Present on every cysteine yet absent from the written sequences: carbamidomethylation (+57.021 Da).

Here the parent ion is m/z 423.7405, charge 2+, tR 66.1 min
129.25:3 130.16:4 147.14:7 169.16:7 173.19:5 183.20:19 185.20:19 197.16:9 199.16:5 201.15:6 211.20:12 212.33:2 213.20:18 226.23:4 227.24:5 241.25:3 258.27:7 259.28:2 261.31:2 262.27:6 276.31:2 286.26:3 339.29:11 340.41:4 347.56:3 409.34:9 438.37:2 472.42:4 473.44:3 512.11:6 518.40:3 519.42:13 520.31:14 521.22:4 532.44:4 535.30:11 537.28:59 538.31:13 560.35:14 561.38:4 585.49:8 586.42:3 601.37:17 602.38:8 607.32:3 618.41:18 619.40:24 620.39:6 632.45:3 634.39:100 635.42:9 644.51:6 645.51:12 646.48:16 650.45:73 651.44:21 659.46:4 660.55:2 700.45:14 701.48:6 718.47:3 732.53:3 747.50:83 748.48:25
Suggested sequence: VPLQFDK (0.99)
Elemental formula: C40H63N9O11
Calculated mass: 845.4647 Da
Precursor error: +2.1 ppm
Matched intensity: 48%
Bonds covered: 6 of 6
Protein match: Type 2 DNA topoisomerase 6 subunit B (top6B, A0A150WNL2)
Species: Bdellovibrio bacteriovorus
Observed mass: 845.466 Da
Peak assignments: 129.25 = y1-H2O; 130.16 = y1-NH3; 147.14 = y1; 169.16 = a2; 197.16 = b2; 262.27 = y2; 409.34 = y3; 438.37 = b4; 519.42 = y4-H2O; 520.31 = y4-NH3; 521.22 = y4-NH3 isotope; 537.28 = y4; 538.31 = y4 isotope; 585.49 = b5; 586.42 = b5 isotope; 632.45 = y5-H2O; 650.45 = y5; 651.44 = y5 isotope; 700.45 = b6; 701.48 = b6 isotope; 747.50 = y6; 748.48 = y6 isotope

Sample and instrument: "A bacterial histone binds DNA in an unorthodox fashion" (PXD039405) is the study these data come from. Sample conditions: organism: Bdellovibrio bacteriovorus; material: cells; extract: sucrose gradient top fraction (soluble cytosolic proteins); method: LTQ Orbitrap Velos, CID, 120 min stepped gradient. Enzyme used for proteolysis: trypsin. Fragmentation | CID. Fragment m/z values are accurate only to about 0.5.